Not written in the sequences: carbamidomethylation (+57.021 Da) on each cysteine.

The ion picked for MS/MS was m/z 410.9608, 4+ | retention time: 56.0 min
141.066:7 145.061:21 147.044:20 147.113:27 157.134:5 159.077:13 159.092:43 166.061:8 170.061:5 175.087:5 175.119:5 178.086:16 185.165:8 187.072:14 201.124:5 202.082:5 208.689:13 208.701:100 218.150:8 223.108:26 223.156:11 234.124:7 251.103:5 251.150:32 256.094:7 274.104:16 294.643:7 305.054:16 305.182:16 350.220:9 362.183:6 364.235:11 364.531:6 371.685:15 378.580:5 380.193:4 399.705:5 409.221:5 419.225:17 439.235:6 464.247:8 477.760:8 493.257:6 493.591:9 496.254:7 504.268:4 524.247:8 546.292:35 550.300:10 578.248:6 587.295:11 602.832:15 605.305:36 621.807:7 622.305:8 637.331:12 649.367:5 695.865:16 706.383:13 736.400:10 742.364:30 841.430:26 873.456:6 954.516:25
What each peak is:
  147.113 y1
  218.150 y2
  305.182 y3
  419.225 y4
  605.305 y5
  742.364 y6
  371.685 y6(2+)
  841.430 y7
  954.516 y8
  477.760 y8(2+)
  546.292 y9(2+)
  364.531 y9(3+)
  602.832 y10(2+)
  695.865 y12(2+)
  464.247 y12(3+)
  493.257 y13(3+)
  251.103 b2
  201.124 y2-17
  587.295 y5-18
  294.643 y5-17(2+)
  223.108 a2
  141.066 int(SA-18)
  145.061 int(SG)
  159.077 int(SA)
  187.072 int(GE)
  202.082 int(NS)
  223.156 int(LH-28)
  251.150 int(LH)
  256.094 int(SGE-18)
  274.104 int(SGE)
  350.220 int(HLV)
  362.183 int(ELH-18)
  364.235 int(LHL)
  380.193 int(ELH)
  159.092 imm(W)
  493.591 y13(3+)+i
Proposed sequence: YSGELHLVHWNSAK
Chance of being right: 99%
Mods: none
Chemical formula: C75H109N21O21
Calculated monoisotopic mass: 1639.8107 Da
Mass error: +2.1 ppm
Share of listed intensity explained: 63%
Bonds covered: 12 of 13
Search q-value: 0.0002
Precursor neutral mass: 1639.814 Da
Residues whose order the peaks leave open: G3-E4

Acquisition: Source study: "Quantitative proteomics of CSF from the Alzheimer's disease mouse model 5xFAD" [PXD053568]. The biological source of the sample is Mus musculus. Conditions of this sample: material: cerebrospinal fluid. Proteolysis was carried out with trypsin. Spectra were acquired by HCD fragmentation; the instrument was Q Exactive HF.